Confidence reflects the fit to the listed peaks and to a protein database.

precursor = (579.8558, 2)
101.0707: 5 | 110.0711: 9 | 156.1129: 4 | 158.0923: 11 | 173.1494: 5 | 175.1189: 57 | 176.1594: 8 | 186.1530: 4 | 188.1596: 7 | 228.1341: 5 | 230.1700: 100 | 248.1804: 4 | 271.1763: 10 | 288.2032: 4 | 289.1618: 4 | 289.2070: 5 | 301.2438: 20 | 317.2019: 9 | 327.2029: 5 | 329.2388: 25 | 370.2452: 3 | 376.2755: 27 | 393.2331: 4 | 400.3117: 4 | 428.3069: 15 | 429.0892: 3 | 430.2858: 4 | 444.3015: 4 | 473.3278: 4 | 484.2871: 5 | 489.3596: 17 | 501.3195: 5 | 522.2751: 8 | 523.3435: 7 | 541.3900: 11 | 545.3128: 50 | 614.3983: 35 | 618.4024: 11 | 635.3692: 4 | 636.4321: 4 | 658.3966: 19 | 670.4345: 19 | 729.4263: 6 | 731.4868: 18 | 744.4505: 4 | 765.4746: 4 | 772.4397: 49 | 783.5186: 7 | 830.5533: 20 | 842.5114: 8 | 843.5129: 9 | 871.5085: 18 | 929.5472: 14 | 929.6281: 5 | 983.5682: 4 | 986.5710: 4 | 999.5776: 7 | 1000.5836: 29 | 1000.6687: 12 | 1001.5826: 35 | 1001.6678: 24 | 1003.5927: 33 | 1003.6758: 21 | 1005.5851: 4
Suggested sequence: (tmt)-SLDINVLR - 99%
Modifications: a TMT 6/10/11-plex tag on the N-terminus; Formula: C48[13C]4H92N13[15N]O15; Intensity explained: 46%; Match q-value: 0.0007; Species: Rattus norvegicus; Measured neutral mass: 1157.697 Da; Residues whose order the peaks leave open: none
Fragment assignments:
ion	m/z
y1-17	158.0923
y1	175.1189
intact tag	230.1700
y2-17	271.1763
y2	288.2032
a1	289.2070
b1	317.2019
INV internal	327.2029
y3-17	370.2452
b2	430.2858
y4-17	484.2871
y4	501.3195
b3	545.3128
y5	614.3983
b4	658.3966
y6	729.4263
a5	744.4505
b5	772.4397
y7	842.5114
a6	843.5129
b6	871.5085

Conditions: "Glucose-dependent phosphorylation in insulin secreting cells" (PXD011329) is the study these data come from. Biological source: Rattus norvegicus. Sample details: strain: INS-1E; material: cell lysate; medium: Krebs-Ringer bicarbonate HEPES buffer; multiplexed conditions: high glucose 16.7 mM and low glucose 2.5 mM at 5, 30 and 60 min. Protein digestion was performed with trypsin. The mass spectrometer was LTQ Orbitrap Elite.